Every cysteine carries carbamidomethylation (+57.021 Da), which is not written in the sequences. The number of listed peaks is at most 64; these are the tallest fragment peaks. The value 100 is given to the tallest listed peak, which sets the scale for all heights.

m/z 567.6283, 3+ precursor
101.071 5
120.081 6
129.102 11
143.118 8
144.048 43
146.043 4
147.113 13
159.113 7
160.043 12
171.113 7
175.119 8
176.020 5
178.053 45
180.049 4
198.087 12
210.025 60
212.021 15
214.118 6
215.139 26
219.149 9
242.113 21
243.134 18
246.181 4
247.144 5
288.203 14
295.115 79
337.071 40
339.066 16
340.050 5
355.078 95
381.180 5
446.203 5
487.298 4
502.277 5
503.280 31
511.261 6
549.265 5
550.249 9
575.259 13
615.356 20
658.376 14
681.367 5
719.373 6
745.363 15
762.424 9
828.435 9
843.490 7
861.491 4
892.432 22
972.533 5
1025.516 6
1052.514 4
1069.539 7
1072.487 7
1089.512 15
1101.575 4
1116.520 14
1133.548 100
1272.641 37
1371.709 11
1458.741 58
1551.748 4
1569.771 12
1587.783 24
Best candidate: IESVGNEEGKPDVTVK (99%)
Modifications: none
Monoisotopic mass: 1699.8628 Da
Explained intensity: 22%
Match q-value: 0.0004
Observed mass: 1699.863 Da
Peak identities: y1 +K 147.113, y2 +V 246.181, y6 658.376, y8 +GK 843.490, y9 +E 972.533, y10 +E 1101.575, y12 +GN 1272.641, y13 +V 1371.709, y14 +S 1458.741, y15 +E 1587.783, b2 +IE 243.134, y1-H2O 129.102, y15-H2O 1569.771, a2 215.139

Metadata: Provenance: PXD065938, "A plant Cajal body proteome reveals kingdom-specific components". The sample comes from Nicotiana benthamiana. The sample: material: leaf nuclear fractions and isolated Cajal bodies; extract: fluorescence-activated sorted nuclei and particles, crosslink reversed; method: label-free, Orbitrap Exploris 480, top20 HCD; pooled peak list. Proteins were subjected to digestion with trypsin. Charge deconvolution was applied to those fragments whose charge was readable.